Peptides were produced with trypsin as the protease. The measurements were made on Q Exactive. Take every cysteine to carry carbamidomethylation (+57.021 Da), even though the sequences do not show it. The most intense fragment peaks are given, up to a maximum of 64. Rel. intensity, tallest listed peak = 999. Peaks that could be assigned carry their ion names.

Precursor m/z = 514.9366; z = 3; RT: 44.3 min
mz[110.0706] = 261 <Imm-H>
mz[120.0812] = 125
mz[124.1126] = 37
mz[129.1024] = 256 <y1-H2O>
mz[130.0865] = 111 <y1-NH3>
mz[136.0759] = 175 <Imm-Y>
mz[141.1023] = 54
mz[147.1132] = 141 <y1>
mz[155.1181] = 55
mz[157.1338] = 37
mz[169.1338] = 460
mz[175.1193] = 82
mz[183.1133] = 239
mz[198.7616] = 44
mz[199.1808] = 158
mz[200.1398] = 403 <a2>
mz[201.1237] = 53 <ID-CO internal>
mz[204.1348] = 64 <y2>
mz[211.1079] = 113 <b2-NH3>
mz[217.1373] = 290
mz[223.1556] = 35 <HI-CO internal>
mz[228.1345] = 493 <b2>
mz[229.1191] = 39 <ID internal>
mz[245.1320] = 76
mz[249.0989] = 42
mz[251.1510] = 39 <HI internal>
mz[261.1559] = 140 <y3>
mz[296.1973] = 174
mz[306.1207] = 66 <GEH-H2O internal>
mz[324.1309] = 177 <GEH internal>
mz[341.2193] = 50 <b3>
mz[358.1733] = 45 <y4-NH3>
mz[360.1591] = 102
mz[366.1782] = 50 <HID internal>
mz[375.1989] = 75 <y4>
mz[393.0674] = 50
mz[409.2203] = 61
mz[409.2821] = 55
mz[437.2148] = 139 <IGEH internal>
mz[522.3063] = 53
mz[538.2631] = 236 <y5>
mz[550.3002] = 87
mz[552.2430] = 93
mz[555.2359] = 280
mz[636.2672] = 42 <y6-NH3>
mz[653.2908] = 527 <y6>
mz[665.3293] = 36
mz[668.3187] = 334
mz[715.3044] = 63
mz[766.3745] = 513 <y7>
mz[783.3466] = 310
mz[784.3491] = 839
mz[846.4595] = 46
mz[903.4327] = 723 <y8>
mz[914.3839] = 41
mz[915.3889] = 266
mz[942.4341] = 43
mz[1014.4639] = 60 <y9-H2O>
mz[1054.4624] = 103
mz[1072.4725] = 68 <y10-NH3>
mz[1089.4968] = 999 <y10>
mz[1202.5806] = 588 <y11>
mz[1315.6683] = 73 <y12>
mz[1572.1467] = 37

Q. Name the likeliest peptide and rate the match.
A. INIIGEHIDYNGGK
Match confidence: very high
Looks chimeric with: LMDIGCYR [z=2] - y1 175.1193, b2 245.1320, b3 360.1591, y4 555.2359, y5 668.3187, y6 783.3466, y7 914.3839